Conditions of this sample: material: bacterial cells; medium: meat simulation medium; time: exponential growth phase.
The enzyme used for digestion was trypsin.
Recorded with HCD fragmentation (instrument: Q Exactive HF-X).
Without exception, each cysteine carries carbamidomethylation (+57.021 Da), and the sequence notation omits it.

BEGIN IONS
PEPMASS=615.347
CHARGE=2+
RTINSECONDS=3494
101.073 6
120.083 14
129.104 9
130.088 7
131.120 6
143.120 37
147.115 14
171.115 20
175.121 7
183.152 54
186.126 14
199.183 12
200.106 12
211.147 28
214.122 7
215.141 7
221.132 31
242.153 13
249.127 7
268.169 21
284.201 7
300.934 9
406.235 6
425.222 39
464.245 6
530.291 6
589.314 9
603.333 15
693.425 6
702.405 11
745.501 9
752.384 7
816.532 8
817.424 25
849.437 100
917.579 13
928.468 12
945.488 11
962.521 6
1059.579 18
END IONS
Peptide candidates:
1. GLPLPYEWVR: 0.99
Mods: none
Formula: C60H88N14O14
Monoisotopic mass: 1228.6604 Da
Bond coverage: 6 of 9
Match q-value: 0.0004
Stretches of unproven order: G1-L2, E7-V9
Annotation: y6 849.437, LP-CO internal 183.152, y6++ 425.222, a2 143.120, LP internal 211.147, b3 268.169, b2 171.115, y8 1059.579, y7-NH3 945.488, y4 589.314, y5 752.384, y1 175.121, y8++ 530.291, y7 962.521